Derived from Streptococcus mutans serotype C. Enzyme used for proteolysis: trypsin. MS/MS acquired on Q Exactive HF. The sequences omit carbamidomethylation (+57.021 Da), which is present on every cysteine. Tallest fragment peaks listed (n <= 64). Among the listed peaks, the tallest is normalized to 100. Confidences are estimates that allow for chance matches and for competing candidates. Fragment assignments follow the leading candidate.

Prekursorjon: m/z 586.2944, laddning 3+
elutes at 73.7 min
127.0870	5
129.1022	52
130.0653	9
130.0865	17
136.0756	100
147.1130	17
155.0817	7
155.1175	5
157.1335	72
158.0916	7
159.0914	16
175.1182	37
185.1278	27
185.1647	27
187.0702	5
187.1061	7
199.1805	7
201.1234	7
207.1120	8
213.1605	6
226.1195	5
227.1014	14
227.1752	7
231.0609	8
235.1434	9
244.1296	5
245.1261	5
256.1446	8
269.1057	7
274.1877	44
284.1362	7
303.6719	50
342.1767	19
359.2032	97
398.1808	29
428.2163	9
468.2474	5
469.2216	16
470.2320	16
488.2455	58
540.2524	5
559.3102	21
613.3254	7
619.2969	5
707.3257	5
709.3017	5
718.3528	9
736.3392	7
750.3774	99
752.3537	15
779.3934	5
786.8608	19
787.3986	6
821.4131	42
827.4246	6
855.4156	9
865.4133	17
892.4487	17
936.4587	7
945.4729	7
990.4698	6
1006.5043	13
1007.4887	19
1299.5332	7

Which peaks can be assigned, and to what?
y1 175.1182; y3 359.2032; y4 488.2455; y6 750.3774; y7 821.4131; y8 892.4487; y9 1006.5043; b2 185.1278; b5 468.2474; b8 865.4133; b9 936.4587; b10 1007.4887; y1-17 158.0916; y2-17 245.1261; y3-17 342.1767; y4-18 470.2320; b10-17 990.4698; a2 157.1335; internal GP-28 127.0870; internal GP 155.0817; internal PE 227.1014; internal PW-28 256.1446; internal PW 284.1362; internal PWN 398.1808; internal PWNA 469.2216; internal PWNAA 540.2524; imm. Y 136.0756; imm. W 159.0914

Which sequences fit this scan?
AIGPEPWNAAYVEPSR (prob. 99%)

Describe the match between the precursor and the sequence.
Computed m/z 586.2933, giving +1.9 ppm error.

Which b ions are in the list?
b2, b5, b8, b9 and b10.

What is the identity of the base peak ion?
m/z 136.0756 = imm. Y; the immonium ion of tyrosine.

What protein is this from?
Glycine--tRNA ligase alpha subunit (glyQ, Q8CWY6), residues 46 to 61.